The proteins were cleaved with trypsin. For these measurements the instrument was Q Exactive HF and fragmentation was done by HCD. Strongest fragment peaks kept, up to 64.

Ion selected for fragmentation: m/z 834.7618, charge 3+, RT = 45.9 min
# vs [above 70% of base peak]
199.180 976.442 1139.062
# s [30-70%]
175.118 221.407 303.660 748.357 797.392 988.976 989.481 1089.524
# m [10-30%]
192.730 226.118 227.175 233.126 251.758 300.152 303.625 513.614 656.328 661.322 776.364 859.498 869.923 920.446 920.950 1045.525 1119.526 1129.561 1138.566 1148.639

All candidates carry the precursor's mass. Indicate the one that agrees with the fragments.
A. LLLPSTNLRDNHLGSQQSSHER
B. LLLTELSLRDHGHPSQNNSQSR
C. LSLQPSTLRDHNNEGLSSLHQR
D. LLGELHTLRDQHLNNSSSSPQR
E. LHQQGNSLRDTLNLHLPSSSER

LLGELHTLRDQHLNNSSSSPQR, listed as D. Series b and y, matched ions: 3 for A, 3 for B, 1 for C, 12 for D and 1 for E.

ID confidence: firm
Identified fragments: [(175.118, "y1"), (199.180, "a2"), (226.118, "int. PQ"), (227.175, "b2"), (300.152, "int. LGE"), (661.322, "y6"), (748.357, "y7"), (859.498, "b8-H2O"), (869.923, "y15^2"), (920.446, "y16^2"), (920.950, "y16^2 isotope"), (976.442, "y9"), (988.976, "y17^2"), (989.481, "y17^2 isotope"), (1045.525, "y18^2"), (1089.524, "y10"), (1129.561, "y20-H2O^2"), (1138.566, "y20^2"), (1148.639, "b10")]